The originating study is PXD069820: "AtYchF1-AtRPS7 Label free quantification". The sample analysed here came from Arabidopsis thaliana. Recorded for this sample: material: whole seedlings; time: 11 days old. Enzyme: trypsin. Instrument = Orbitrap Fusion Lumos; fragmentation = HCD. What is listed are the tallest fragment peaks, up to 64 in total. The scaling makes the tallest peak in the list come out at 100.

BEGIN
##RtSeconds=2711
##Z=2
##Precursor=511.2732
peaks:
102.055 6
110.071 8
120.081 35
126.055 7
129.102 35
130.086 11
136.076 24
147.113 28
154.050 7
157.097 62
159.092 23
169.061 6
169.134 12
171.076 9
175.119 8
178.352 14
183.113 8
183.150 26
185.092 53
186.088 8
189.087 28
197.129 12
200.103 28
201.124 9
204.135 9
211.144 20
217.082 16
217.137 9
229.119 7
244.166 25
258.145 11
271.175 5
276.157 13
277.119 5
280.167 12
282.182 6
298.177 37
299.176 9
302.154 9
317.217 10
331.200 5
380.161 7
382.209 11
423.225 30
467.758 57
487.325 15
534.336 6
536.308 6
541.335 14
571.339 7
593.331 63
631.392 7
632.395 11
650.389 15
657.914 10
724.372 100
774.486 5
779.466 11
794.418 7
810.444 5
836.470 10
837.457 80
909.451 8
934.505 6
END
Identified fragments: y1 = 147.113, y2 = 276.157, y3 = 423.225, y4 = 536.308, y5 = 593.331, y6 = 724.372, y7 = 837.457, y8 = 934.505, y8(2+) = 467.758, b2 = 185.092, b3 = 298.177, y1-18 = 129.102, y1-17 = 130.086, y2-18 = 258.145, b3-18 = 280.167, a2 = 157.097, internal-PL-28 = 183.150, internal-PL = 211.144, internal-FE = 277.119, internal-LMG = 302.154, imm. E = 102.055, imm. F = 120.081
Sequence: SPLMGIFEK (0.80); or SPLMGLFEK (0.15)
These differ only by I and L, which have the same mass.
Observed mass: 1020.532 Da